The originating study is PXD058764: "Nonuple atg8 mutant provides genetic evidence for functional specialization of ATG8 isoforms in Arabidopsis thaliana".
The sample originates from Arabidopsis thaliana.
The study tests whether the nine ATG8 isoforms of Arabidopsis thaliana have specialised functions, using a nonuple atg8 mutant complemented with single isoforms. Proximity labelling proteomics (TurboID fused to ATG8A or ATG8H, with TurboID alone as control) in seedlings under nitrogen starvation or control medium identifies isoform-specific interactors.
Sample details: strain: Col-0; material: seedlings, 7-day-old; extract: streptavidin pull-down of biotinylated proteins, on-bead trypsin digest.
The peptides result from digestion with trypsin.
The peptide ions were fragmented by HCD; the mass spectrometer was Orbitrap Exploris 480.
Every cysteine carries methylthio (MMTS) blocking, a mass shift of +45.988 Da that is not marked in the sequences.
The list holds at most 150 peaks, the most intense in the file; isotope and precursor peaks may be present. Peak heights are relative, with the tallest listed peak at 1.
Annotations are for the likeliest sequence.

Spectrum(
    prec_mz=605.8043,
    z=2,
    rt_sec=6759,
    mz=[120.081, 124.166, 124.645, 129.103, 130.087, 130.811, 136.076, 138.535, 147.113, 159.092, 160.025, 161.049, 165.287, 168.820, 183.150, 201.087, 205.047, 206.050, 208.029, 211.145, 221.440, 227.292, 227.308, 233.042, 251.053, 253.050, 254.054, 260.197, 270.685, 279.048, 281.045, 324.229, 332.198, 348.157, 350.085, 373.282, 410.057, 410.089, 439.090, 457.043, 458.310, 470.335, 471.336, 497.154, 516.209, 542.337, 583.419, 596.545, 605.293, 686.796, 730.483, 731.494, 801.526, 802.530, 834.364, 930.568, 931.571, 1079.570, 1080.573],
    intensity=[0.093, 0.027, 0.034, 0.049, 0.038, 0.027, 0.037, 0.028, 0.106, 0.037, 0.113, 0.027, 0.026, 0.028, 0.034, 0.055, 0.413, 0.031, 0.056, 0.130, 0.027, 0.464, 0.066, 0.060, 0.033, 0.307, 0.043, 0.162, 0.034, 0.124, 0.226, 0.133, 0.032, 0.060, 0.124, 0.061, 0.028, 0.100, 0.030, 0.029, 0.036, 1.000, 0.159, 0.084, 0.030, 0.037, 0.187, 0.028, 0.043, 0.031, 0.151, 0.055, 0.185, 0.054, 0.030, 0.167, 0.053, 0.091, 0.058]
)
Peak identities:
y1: 147.11
y2: 260.20
y3: 373.28
y4: 470.34
y5: 583.42
y6: 730.48
y7: 801.53
y8: 930.57
y9: 1079.57
b2: 281.05
b3: 410.09
y1-H2O: 129.10
y1-NH3: 130.09
a2: 253.05
int(IP-CO): 183.15
int(EA): 201.09
int(IP): 211.15
int(CE-CO): 251.05
int(CE): 279.05
int(IPL): 324.23
int(AFI): 332.20
int(EAF): 348.16
int(CEA): 350.09
int(CEAF): 497.15
imm F: 120.08
a2 M+1: 254.05
y4 M+1: 471.34
y7 M+1: 802.53
y8 M+1: 931.57
y9 M+1: 1080.57
Plausible peptides:
1) MCEAFIPLLK | 0.99
Modifications: only the fixed ones | Chemical formula: C55H91N11O13S3 | Calculated monoisotopic mass: 1209.5960 Da | Error: -1.6 ppm | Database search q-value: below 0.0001 | Precursor neutral mass: 1209.594 Da